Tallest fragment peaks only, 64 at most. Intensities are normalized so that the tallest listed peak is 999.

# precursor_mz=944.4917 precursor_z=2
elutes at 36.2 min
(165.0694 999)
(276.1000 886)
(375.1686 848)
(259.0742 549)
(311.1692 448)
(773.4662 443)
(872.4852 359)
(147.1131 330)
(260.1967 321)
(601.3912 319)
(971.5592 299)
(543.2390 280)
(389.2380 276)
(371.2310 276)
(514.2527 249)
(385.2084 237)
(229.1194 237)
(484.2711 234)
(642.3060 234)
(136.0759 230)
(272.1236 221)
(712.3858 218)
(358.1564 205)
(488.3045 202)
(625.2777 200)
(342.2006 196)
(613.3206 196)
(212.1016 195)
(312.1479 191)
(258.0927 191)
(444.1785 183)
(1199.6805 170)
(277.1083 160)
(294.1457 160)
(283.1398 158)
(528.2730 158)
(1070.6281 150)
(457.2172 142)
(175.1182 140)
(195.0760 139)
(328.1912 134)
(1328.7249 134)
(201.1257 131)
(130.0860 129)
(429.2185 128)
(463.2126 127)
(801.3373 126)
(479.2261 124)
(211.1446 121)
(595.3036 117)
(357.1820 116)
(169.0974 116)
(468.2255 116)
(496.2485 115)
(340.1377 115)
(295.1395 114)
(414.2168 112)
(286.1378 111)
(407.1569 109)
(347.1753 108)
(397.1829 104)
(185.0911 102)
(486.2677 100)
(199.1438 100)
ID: M[+15.9949]QVNAEEVVVGDLVEIK [99%]
Mods: oxidation on M1
Formula: C81H138N20O29S
Theoretical neutral mass: 1886.9659 Da
From protein: Sodium/potassium-transporting ATPase subunit alpha-3 (Atp1a3, Q6PIC6)
Location: 168-184
Observed mass: 1886.969 Da
What each peak is:
mz,ion
147.1131,y_1
260.1967,y_2
389.2380,y_3
488.3045,y_4
601.3912,y_5
971.5592,y_9
1070.6281,y_10
1199.6805,y_11
1328.7249,y_12
276.1000,b_2
375.1686,b_3
130.0860,y_1-NH3
371.2310,y_3-H2O
212.1016,b_2-CH4SO
258.0927,b_2-H2O
259.0742,b_2-NH3
311.1692,b_3-CH4SO
496.2485,b_5-CH4SO
347.1753,a_3
272.1236,VGD internal
286.1378,GDL internal
342.2006,LVE internal
358.1564,EEV internal
385.2084,VGDL internal

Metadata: Sampled organism(s): Mus musculus. Sample details: material: cerebral cortex; genotype: 14-3-3θ S232A knock-in; sex: male; time: 3 months of age; extract: anti-14-3-3θ immunoprecipitation. Protein cleavage by trypsin. Acquisition: HCD on LTQ Orbitrap Velos.